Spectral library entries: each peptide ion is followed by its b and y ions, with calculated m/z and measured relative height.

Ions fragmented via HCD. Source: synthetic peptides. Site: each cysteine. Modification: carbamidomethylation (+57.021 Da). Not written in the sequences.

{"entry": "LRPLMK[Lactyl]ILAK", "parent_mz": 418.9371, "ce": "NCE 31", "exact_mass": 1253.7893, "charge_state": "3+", "peaks": [[147.113, 867, "y1"], [218.150, 728, "y2"], [222.663, 76, "y4 2+"], [240.668, 25, "b4 2+"], [270.192, 429, "b2"], [306.189, 12, "b5 2+"], [322.721, 38, "y5 2+"], [331.234, 969, "y3"], [406.247, 263, "b6 2+"], [444.318, 608, "y4"], [462.789, 31, "b7 2+"], [480.329, 1000, "b4"], [493.309, 15, "y8 2+"], [554.849, 5, "b9 2+"], [571.360, 133, "y9 2+"], [611.370, 362, "b5"], [644.434, 854, "y5"], [775.475, 135, "y6"], [811.486, 332, "b6"], [888.559, 35, "y7"], [924.570, 88, "b7"], [1037.654, 12, "b8"]]}

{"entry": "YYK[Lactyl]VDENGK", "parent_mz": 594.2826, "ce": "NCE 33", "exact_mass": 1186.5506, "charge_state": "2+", "peaks": [[147.113, 78, "y1"], [204.134, 134, "y2"], [224.114, 22, "y4 2+"], [318.177, 252, "y3"], [327.134, 119, "b2"], [431.219, 119, "y7 2+"], [447.220, 238, "y4"], [512.751, 144, "y8 2+"], [527.250, 323, "b3"], [562.247, 593, "y5"], [626.318, 8, "b4"], [661.315, 917, "y6"], [741.345, 5, "b5"], [861.431, 1000, "y7"], [1024.495, 256, "y8"]]}

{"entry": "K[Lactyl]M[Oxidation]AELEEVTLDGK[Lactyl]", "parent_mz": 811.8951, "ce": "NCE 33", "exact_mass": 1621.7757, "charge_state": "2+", "peaks": [[276.155, 1000, "y2"], [419.196, 199, "b3"], [504.266, 411, "y4"], [548.238, 219, "b4"], [833.425, 783, "y7"], [962.468, 833, "y8"], [1075.552, 547, "y9"], [1204.594, 264, "y10"]]}

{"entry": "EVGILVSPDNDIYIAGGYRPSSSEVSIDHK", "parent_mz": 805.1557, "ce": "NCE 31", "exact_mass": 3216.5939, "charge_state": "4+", "peaks": [[147.113, 319, "y1"], [200.103, 33, "y3 2+"], [229.118, 233, "b2"], [284.172, 586, "y2"], [286.140, 398, "b3"], [349.695, 15, "y6 2+"], [399.199, 344, "y3"], [414.217, 73, "y7 2+"], [512.308, 260, "b5"], [593.291, 42, "y11 2+"], [599.315, 151, "y5"], [611.376, 168, "b6"], [698.383, 132, "y6"], [752.873, 50, "y13 2+"], [809.895, 613, "y15 2+"], [840.738, 104, "y23 3+"], [845.413, 1000, "y16 2+"], [869.749, 228, "y24 3+"], [901.955, 515, "y17 2+"], [914.458, 49, "y8"], [940.466, 16, "y26 3+"], [983.487, 614, "y18 2+"], [1017.021, 13, "b19 2+"], [1024.531, 12, "b10"], [1040.029, 36, "y19 2+"], [1097.542, 16, "y20 2+"], [1139.558, 180, "b11"], [1154.564, 12, "y21 2+"], [1212.077, 86, "y22 2+"], [1260.604, 54, "y23 2+"], [1260.616, 54, "b24 2+"], [1304.120, 90, "y24 2+"], [1415.705, 27, "b13"], [1467.722, 24, "b28 2+"]]}

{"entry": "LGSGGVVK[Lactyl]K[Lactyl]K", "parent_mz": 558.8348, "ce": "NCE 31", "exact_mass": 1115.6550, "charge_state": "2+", "peaks": [[147.113, 365, "y1"], [171.113, 801, "b2"], [258.145, 282, "b3"], [315.166, 55, "b4"], [347.229, 427, "y2"], [372.188, 58, "b5"], [373.245, 83, "y5 2+"], [430.266, 45, "y7 2+"], [471.256, 33, "b6"], [473.782, 134, "y8 2+"], [547.345, 692, "y3"], [570.325, 56, "b7"], [646.413, 1000, "y4"], [745.482, 177, "y5"], [802.503, 106, "y6"], [859.525, 498, "y7"], [946.557, 137, "y8"], [1003.578, 306, "y9"]]}

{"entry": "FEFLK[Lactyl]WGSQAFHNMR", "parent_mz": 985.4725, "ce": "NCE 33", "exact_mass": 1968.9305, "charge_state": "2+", "peaks": [[175.119, 368, "y1"], [277.118, 602, "b2"], [424.187, 347, "b3"], [537.271, 167, "b4"], [557.261, 208, "y4"], [775.367, 171, "y6"], [903.425, 127, "y7"], [990.457, 229, "y8"], [1047.479, 693, "y9"], [1233.558, 1000, "y10"], [1433.674, 353, "y11"]]}

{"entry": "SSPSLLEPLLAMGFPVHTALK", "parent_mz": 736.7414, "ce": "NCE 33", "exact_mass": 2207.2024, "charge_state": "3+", "peaks": [[147.113, 77, "y1"], [175.071, 108, "b2"], [260.197, 42, "y2"], [272.124, 27, "b3"], [285.174, 13, "y5 2+"], [331.234, 59, "y3"], [359.156, 36, "b4"], [383.235, 222, "y7 2+"], [432.282, 89, "y4"], [456.769, 59, "y8 2+"], [472.240, 36, "b5"], [485.279, 43, "y9 2+"], [550.800, 78, "y10 2+"], [569.341, 247, "y5"], [585.324, 15, "b6"], [586.318, 36, "y11 2+"], [642.860, 56, "y12 2+"], [668.409, 81, "y6"], [699.402, 22, "y13 2+"], [714.367, 11, "b7"], [747.929, 263, "y14 2+"], [765.462, 1000, "y7"], [812.450, 45, "y15 2+"], [868.992, 25, "y16 2+"], [912.530, 189, "y8"], [924.504, 36, "b9"], [925.534, 22, "y17 2+"], [969.050, 20, "y18 2+"], [969.552, 758, "y9"], [1017.576, 14, "y19 2+"], [1037.588, 13, "b10"], [1100.592, 520, "y10"], [1108.625, 16, "b11"], [1171.629, 602, "y11"], [1284.713, 235, "y12"], [1397.797, 35, "y13"], [1494.850, 240, "y14"], [1623.893, 31, "y15"]]}

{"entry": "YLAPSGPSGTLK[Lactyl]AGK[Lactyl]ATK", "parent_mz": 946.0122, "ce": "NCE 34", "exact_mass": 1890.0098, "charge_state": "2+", "peaks": [[147.113, 173, "y1"], [248.160, 301, "y2"], [277.155, 1000, "b2"], [319.198, 300, "y3"], [348.192, 157, "b3"], [519.314, 143, "y4"], [576.335, 570, "y5"], [647.372, 722, "y6"], [651.867, 222, "y12 2+"], [680.378, 231, "y13 2+"], [723.894, 40, "y14 2+"], [772.420, 947, "y15 2+"], [807.938, 362, "y16 2+"], [847.488, 526, "y7"], [960.572, 383, "y8"], [1061.620, 146, "y9"], [1118.642, 356, "y10"], [1205.674, 187, "y11"], [1302.726, 495, "y12"], [1359.748, 370, "y13"], [1446.780, 331, "y14"], [1543.833, 421, "y15"], [1614.870, 89, "y16"]]}

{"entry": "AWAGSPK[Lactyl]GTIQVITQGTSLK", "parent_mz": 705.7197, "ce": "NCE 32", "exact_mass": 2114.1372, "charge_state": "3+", "peaks": [[147.113, 389, "y1"], [258.124, 872, "b2"], [260.197, 52, "y2"], [317.182, 55, "y6 2+"], [329.161, 223, "b3"], [347.229, 160, "y3"], [367.706, 34, "y7 2+"], [386.182, 130, "b4"], [414.206, 16, "b8 2+"], [424.248, 36, "y8 2+"], [448.277, 69, "y4"], [473.214, 140, "b5"], [505.298, 508, "y5"], [585.301, 58, "b11 2+"], [594.353, 25, "y11 2+"], [633.357, 141, "y6"], [634.835, 48, "b12 2+"], [691.377, 12, "b13 2+"], [734.404, 1000, "y7"], [770.383, 96, "b7"], [773.446, 5, "y14 2+"], [821.972, 280, "y15 2+"], [834.441, 46, "b16 2+"], [847.488, 838, "y8"], [884.965, 4, "b17 2+"], [928.481, 584, "b18 2+"], [929.518, 95, "y18 2+"], [946.557, 362, "y9"], [1041.536, 117, "b10"], [1074.615, 291, "y10"], [1169.595, 98, "b11"], [1187.699, 91, "y11"], [1268.663, 59, "b12"], [1288.747, 16, "y12"], [1345.769, 86, "y13"], [1545.885, 13, "y14"], [1610.854, 14, "b15"]]}

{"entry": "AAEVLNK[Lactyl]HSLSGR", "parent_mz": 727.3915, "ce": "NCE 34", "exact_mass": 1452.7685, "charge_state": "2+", "peaks": [[143.081, 397, "b2"], [175.119, 165, "y1"], [232.140, 93, "y2"], [272.124, 805, "b3"], [319.172, 209, "y3"], [328.677, 22, "y6 2+"], [371.193, 323, "b4"], [428.735, 66, "y7 2+"], [432.257, 148, "y4"], [484.277, 58, "b5"], [485.757, 136, "y8 2+"], [519.289, 486, "y5"], [542.299, 184, "y9 2+"], [591.833, 213, "y10 2+"], [598.320, 33, "b6"], [640.336, 15, "b12 2+"], [656.347, 771, "y6"], [656.354, 771, "y11 2+"], [691.873, 43, "y12 2+"], [798.436, 71, "b7"], [856.464, 387, "y7"], [935.495, 81, "b8"], [970.506, 1000, "y8"], [1022.527, 32, "b9"], [1083.591, 934, "y9"], [1182.659, 214, "y10"], [1311.702, 119, "y11"]]}

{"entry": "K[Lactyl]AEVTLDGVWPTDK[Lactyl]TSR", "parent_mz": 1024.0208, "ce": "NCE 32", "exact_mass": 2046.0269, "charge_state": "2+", "peaks": [[175.119, 41, "y1"], [262.151, 52, "y2"], [272.160, 359, "b2"], [363.199, 60, "y3"], [401.203, 613, "b3"], [500.271, 220, "b4"], [531.764, 1, "y8 2+"], [563.315, 117, "y4"], [601.319, 74, "b5"], [678.342, 29, "y5"], [714.403, 69, "b6"], [774.389, 6, "y13 2+"], [779.389, 41, "y6"], [829.430, 96, "b7"], [876.442, 1000, "y7"], [886.452, 44, "b8"], [893.449, 9, "b15 2+"], [936.965, 4, "b16 2+"], [985.520, 68, "b9"], [1062.521, 726, "y8"], [1161.590, 81, "y9"], [1171.599, 40, "b10"], [1218.611, 399, "y10"], [1268.652, 3, "b11"], [1333.638, 346, "y11"], [1369.700, 3, "b12"], [1446.722, 167, "y12"], [1547.770, 287, "y13"], [1646.838, 55, "y14"], [1775.881, 43, "y15"], [1846.918, 4, "y16"]]}

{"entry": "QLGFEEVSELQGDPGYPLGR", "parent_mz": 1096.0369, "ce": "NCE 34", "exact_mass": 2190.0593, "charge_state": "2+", "peaks": [[175.119, 51, "y1"], [232.140, 35, "y2"], [242.150, 52, "b2"], [299.171, 33, "b3"], [345.224, 8, "y3"], [442.277, 239, "y4"], [446.240, 9, "b4"], [530.265, 9, "y10 2+"], [575.282, 15, "b5"], [605.341, 20, "y5"], [662.362, 9, "y6"], [704.325, 12, "b6"], [759.415, 1000, "y7"], [803.393, 14, "b7"], [874.442, 16, "y8"], [931.463, 59, "y9"], [1059.522, 70, "y10"], [1172.606, 83, "y11"], [1301.648, 50, "y12"], [1388.680, 182, "y13"], [1487.749, 47, "y14"], [1616.792, 33, "y15"], [1745.834, 25, "y16"], [1892.902, 10, "y17"], [1949.924, 20, "y18"]]}